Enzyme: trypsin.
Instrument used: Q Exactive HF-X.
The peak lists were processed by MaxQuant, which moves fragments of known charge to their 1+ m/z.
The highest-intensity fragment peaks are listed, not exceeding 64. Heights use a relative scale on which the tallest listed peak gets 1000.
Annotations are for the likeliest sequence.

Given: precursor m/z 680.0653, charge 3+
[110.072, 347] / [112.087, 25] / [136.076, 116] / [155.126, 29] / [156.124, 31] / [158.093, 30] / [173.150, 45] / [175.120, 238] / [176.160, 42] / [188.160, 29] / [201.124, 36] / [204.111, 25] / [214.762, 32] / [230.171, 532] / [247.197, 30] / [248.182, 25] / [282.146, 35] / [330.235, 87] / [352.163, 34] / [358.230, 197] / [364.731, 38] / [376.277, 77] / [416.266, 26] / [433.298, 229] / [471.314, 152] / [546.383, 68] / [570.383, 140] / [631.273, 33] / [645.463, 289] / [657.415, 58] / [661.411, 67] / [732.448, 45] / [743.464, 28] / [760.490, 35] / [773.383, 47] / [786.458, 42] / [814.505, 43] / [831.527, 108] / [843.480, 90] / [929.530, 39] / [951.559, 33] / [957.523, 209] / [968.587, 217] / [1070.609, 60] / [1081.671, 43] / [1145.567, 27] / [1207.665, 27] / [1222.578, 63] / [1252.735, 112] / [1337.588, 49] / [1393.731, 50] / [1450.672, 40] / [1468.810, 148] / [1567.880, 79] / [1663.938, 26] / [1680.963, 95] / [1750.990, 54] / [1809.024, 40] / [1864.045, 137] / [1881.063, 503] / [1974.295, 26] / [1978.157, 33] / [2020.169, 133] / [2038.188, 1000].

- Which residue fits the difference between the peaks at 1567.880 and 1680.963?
  The distance between the peaks is 113.083, which fits the residue mass of leucine or isoleucine (L/I), 113.084.

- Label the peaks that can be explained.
  175.120 y1 +R, 645.463 y3 +K[+229.1629]I, 760.490 y4 +D, 831.527 y5 +A, 416.266 y5^2+, 968.587 y6 +H, 1081.671 y7 +I, 1252.735 y9 +GN, 1468.810 y11 +SE, 1567.880 y12 +V, 1680.963 y13 +L, 358.230 b1 +[+229.1629]-Q, 471.314 b2 +L, 570.383 b3 +V, 657.415 b4 +S, 786.458 b5 +E, 843.480 b6 +G, 957.523 b7 +N, 1070.609 b8 +I, 1207.665 b9 +H, 1393.731 b11 +AD, 1750.990 b12 +K[+229.1629], 158.093 y1-17, 743.464 y4-17, 814.505 y5-17, 951.559 y6-17, 1663.938 y13-17, 330.235 a1, 929.530 a7, 2038.188 precursor, 110.072 immonium H, 112.087 immonium R-17, 230.171 cleaved tag

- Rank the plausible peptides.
  [+229.1629]-QLVSEGNIHADK[+229.1629]IR
Probability correct: 0.99
Other contenders: none close

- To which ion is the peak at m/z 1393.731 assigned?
  Assignment for m/z 1393.731: b11, i.e. the first 11 residues (QLVSEGNIHAD), charge 1+.

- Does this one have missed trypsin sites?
  1 skipped, after K12.